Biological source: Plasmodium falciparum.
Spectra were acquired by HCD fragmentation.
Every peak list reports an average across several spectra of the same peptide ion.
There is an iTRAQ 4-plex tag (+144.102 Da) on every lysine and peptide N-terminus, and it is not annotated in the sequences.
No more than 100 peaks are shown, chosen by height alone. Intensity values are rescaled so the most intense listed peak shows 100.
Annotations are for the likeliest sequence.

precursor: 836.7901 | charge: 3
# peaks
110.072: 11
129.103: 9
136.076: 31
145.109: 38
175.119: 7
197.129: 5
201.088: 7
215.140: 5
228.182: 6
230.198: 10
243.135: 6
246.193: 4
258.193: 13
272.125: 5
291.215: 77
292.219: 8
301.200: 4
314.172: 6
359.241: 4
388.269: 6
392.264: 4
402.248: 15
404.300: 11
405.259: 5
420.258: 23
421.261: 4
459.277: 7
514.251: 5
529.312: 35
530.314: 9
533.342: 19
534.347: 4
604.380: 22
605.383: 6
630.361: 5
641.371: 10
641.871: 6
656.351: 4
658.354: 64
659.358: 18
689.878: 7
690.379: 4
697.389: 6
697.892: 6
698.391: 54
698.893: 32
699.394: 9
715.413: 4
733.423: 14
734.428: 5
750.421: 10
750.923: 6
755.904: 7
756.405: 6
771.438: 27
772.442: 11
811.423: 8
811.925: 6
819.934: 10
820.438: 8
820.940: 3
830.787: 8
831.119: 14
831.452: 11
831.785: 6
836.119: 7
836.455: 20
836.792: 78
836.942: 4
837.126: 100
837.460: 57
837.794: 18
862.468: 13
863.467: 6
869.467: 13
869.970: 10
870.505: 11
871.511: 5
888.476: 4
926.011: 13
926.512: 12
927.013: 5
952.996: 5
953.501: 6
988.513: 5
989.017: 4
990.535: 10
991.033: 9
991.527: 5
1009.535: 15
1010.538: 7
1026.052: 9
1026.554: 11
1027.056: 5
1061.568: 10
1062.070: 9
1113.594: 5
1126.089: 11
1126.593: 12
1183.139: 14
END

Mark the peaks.
y1+: 291.215
y2+: 420.258
y3+: 533.342
y4+: 604.380
y5+: 733.423
y6+: 862.468
y7+: 1009.535
y8++: 641.371
y9++: 698.391
y10++: 755.904
y11++: 819.934
y12++: 869.467
y13++: 926.011
y14++: 990.535
y15++: 1026.052
y16++: 1061.568
y17++: 1126.089
b1+: 258.193
b4+: 529.312
b5+: 658.354
b6+: 771.438
b7+: 870.505
b9+: 1113.594
b11++: 750.421
b13++: 888.476
b14++: 952.996
b15++: 988.513
y2-H2O+: 402.248
y5-H2O+: 715.413
y9-NH3++: 689.878
y11-NH3++: 811.423
a1+: 230.198
a2+: 359.241
a5+: 630.361
prec-H2O+++: 830.787
prec-NH3+++: 831.119
prec+++: 836.792
EA internal: 201.088
EL-CO internal: 215.140
EL internal: 243.135
EAA internal: 272.125
AEL internal: 314.172
whole tag: 145.109
y1+ isotope: 292.219
y2+ isotope: 421.261
b4+ isotope: 530.314
y3+ isotope: 534.347
y4+ isotope: 605.383
y8++ isotope: 641.871
b5+ isotope: 659.358
y9-NH3++ isotope: 690.379
y9++ isotope: 698.893
y9++ 2nd isotope: 699.394
y5+ isotope: 734.428
b11++ isotope: 750.923
y10++ isotope: 756.405
b6+ isotope: 772.442
y11-NH3++ isotope: 811.925
y11++ isotope: 820.438
y11++ 2nd isotope: 820.940
prec-NH3+++ isotope: 831.452
prec-NH3+++ 2nd isotope: 831.785
prec+++ isotope: 837.126
prec+++ 2nd isotope: 837.460
prec+++ 3rd isotope: 837.794
y6+ isotope: 863.467
y12++ isotope: 869.970
b7+ isotope: 871.511
y13++ isotope: 926.512
y13++ 2nd isotope: 927.013
b14++ isotope: 953.501
b15++ isotope: 989.017
y14++ isotope: 991.033
y14++ 2nd isotope: 991.527
y7+ isotope: 1010.538
y15++ isotope: 1026.554
y15++ 2nd isotope: 1027.056
y16++ isotope: 1062.070
y17++ isotope: 1126.593

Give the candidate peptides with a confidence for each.
IEAAELVQDNKFEEALEK, high, 99%